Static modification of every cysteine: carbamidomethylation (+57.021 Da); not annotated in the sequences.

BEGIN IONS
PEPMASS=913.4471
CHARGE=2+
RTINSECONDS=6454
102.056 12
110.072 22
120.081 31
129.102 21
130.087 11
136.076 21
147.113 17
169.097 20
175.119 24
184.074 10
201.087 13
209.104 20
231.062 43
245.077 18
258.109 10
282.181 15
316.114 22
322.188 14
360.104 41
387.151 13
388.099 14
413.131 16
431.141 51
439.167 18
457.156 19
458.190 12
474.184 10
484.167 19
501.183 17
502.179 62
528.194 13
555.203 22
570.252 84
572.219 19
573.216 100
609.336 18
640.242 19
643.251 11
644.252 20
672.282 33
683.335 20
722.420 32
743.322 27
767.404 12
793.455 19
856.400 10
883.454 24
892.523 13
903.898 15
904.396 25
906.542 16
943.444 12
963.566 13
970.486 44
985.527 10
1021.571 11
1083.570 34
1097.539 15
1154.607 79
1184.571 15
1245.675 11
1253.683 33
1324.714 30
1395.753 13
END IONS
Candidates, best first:
  DDEAAAVALSSLIHALDD (very high)
Mods: none | Elemental formula: C77H124N20O31 | Error: +3.0 ppm | Share of listed intensity explained: 62%
Interpreted peaks: 573.216: b6, 570.252: y5, 1154.607: y11, 502.179: b5, 431.141: b4, 970.486: y9, 231.062: b2, 360.104: b3, 1083.570: y10, 672.282: b7, 1253.683: y12, 1324.714: y13, 743.322: b8, 883.454: y8, 110.072: imm H, 555.203: b6-H2O, 316.114: DEA internal, 683.335: y6, 209.104: HA internal, 484.167: b5-H2O, 245.077: DE internal, 413.131: b4-H2O, 322.188: IHA internal, 201.087: EA internal, 1395.753: y14, 387.151: DEAA internal, 102.056: imm E, 943.444: b10, 474.184: a5, 856.400: b9

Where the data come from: The origin of the sample is Homo sapiens. Conditions of this sample: material: bladder tissue; method: LC-MS/MS, Q Exactive HF. For these spectra the fragmentation method was HCD.